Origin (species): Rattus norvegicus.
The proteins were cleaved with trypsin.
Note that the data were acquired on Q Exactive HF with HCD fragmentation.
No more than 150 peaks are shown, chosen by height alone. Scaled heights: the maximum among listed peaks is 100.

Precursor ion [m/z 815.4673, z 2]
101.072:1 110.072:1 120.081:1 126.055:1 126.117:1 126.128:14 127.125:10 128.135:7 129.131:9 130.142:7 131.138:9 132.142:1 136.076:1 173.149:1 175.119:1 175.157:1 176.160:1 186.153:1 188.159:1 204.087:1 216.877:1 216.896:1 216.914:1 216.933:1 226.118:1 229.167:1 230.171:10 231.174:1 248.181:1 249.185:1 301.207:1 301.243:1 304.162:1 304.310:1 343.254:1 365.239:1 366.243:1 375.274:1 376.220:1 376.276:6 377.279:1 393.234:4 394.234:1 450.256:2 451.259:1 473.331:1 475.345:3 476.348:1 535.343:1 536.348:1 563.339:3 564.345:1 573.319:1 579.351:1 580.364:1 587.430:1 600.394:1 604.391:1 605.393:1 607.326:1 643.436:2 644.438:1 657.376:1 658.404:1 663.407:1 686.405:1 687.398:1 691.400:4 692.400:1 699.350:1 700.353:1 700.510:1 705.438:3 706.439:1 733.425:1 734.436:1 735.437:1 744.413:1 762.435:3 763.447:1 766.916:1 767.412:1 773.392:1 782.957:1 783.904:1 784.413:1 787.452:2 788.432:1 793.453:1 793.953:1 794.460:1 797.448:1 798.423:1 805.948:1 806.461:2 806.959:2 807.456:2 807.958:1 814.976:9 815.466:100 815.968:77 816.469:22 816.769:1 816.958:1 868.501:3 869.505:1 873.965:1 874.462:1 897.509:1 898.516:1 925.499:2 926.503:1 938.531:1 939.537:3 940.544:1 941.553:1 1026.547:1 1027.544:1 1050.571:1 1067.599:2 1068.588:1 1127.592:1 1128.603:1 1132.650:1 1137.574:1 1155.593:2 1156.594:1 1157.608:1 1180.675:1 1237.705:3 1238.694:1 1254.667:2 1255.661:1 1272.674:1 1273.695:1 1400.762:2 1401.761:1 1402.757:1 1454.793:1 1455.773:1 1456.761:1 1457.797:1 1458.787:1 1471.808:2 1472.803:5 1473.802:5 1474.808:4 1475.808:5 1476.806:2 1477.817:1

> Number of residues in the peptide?
10 residues in total.

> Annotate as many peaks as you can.
376.276	y(1)
475.345	y(2)
604.391	y(3)
705.438	y(4)
868.501	y(5)
939.537	y(6)
1067.599	y(7)
1180.675	y(8)
1237.705	y(9)
393.234	b(1)
450.256	b(2)
563.339	b(3)
691.400	b(4)
762.435	b(5)
925.499	b(6)
1026.547	b(7)
1155.593	b(8)
1254.667	b(9)
1050.571	y(7)-NH3
1137.574	b(8)-H2O
365.239	a(1)
535.343	a(3)
663.407	a(4)
734.436	a(5)
897.509	a(6)
1127.592	a(8)
806.461	parent-H2O(2+)
806.959	parent-NH3(2+)
815.466	parent(2+)
101.072	immonium Q
136.076	immonium Y
230.171	intact tag
126.117	reporter ion
126.128	reporter ion
127.125	reporter ion
128.135	reporter ion
129.131	reporter ion
130.142	reporter ion
131.138	reporter ion
132.142	reporter ion+i
231.174	intact tag+i
366.243	a(1)+i
377.279	y(1)+i
394.234	b(1)+i
451.259	b(2)+i
476.348	y(2)+i
536.348	a(3)+i
564.345	b(3)+i
605.393	y(3)+i
692.400	b(4)+i
706.439	y(4)+i
735.437	a(5)+i
807.456	parent-NH3(2+)+i
807.958	parent-NH3(2+)+2i
815.968	parent(2+)+i
816.469	parent(2+)+2i
869.505	y(5)+i
898.516	a(6)+i
926.503	b(6)+i
940.544	y(6)+i
941.553	y(6)+2i
1027.544	b(7)+i
1128.603	a(8)+i
1156.594	b(8)+i
1255.661	b(9)+i

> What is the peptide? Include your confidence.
{"(tmt)-YGLQAYTEVK(tmt)": "99%"}

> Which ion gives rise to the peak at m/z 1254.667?
The peak at m/z 1254.667 is b(9): the first 9 residues (YGLQAYTEV), charge 1+.

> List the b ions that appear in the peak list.
b1, b2, b3, b4, b5, b6, b7, b8 and b9.